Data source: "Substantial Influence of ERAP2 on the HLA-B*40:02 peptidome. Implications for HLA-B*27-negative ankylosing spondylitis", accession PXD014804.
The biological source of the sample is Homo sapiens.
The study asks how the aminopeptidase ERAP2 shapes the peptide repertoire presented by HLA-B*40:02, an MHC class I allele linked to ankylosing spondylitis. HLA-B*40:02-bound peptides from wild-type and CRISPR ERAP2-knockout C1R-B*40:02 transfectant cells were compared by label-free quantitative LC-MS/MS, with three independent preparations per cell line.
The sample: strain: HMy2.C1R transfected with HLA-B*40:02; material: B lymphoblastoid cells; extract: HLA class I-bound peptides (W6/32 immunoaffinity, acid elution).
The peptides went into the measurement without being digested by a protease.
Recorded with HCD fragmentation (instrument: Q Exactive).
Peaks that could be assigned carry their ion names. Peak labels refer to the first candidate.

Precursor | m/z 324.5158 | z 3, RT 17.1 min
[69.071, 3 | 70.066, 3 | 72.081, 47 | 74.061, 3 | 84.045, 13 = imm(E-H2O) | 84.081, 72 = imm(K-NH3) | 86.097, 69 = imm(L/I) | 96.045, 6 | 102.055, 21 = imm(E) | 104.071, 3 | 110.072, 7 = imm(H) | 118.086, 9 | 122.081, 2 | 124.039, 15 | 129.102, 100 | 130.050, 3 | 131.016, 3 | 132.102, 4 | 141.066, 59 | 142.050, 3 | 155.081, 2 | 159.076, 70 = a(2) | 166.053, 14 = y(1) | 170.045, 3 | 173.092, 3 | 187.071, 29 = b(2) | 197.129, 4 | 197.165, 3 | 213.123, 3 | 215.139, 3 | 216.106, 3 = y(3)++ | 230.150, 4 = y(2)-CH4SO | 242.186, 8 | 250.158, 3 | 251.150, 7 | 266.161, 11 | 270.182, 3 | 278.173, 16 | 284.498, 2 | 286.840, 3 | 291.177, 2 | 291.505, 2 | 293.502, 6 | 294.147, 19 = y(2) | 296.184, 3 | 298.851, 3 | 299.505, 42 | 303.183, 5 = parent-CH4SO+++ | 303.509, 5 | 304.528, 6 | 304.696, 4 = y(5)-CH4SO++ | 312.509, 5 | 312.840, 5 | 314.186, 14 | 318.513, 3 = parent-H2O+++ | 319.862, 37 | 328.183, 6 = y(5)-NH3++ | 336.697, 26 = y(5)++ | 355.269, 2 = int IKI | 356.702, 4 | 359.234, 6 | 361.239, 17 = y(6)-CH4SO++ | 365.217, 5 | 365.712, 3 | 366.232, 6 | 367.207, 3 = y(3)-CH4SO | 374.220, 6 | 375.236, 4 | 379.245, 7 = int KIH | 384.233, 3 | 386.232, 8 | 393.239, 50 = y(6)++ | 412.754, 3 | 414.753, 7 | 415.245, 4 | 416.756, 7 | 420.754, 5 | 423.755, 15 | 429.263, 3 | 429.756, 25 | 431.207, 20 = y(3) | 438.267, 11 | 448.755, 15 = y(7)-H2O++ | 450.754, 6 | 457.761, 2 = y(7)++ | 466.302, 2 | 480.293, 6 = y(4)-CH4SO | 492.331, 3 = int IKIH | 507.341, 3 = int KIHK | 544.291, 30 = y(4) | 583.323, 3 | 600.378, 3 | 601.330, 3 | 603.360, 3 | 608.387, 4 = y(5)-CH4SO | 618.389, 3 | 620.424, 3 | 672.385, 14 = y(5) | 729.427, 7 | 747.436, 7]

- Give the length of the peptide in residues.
  8 residues.

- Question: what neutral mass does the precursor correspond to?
  970.526 Da, the result of (m/z minus 1.00728) times 3.

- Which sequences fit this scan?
  GEIKIHKM[+15.9949]
Match confidence: 0.99

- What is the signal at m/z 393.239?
  m/z 393.239 is y(6)++: the last 6 residues (IKIHKM), charge 2+.

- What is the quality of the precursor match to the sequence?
  The calculated m/z is 324.5163, so the error is -1.5 ppm.